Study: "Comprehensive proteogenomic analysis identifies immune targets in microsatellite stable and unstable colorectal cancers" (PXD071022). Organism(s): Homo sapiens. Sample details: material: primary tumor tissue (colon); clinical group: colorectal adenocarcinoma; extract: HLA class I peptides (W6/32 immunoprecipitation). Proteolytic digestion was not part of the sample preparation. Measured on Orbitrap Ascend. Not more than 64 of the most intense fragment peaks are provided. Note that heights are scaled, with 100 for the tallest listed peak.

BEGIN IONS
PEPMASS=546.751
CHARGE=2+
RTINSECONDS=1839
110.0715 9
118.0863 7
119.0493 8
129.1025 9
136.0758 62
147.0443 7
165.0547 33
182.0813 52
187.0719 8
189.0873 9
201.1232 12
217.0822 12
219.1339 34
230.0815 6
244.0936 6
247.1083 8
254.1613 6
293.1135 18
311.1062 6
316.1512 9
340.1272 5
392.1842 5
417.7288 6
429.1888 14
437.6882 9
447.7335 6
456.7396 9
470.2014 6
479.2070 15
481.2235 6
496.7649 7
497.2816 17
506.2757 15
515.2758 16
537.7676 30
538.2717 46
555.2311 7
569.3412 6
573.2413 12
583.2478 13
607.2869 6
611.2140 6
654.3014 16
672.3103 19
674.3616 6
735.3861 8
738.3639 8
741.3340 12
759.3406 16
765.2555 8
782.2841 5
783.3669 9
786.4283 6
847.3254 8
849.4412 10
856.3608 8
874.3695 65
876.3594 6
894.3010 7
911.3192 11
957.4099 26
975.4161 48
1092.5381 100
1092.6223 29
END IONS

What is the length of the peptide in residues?
Residue count: 10.

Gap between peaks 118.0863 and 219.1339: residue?
Measured gap 101.0476 versus residue mass 101.0477: a match to threonine (T).

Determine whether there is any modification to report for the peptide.
Nope.

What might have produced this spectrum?
1. YQHGSVSDTV, probability 99%

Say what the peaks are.
Imm-H (110.0715), y1+ (118.0863), Imm-Y (136.0758), int DT-CO (189.0873), y2-H2O+ (201.1232), int DT (217.0822), y2+ (219.1339), y3-H2O+ (316.1512), y8-H2O++ (392.1842), b3+ (429.1888), b8++ (437.6882), b9-H2O++ (479.2070), b5-H2O+ (555.2311), b5+ (573.2413), b6-H2O+ (654.3014), b6+ (672.3103), b7-H2O+ (741.3340), b7+ (759.3406), y8-H2O+ (783.3669), b8-H2O+ (856.3608), b8+ (874.3695), b9-H2O+ (957.4099), b9+ (975.4161)

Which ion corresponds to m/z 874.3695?
The peak at m/z 874.3695 comes from b8+, that is, the first 8 residues (YQHGSVSD), charge 1+.

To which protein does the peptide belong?
Plakophilin-2 (PKP2, Q99959), residues 221 to 230.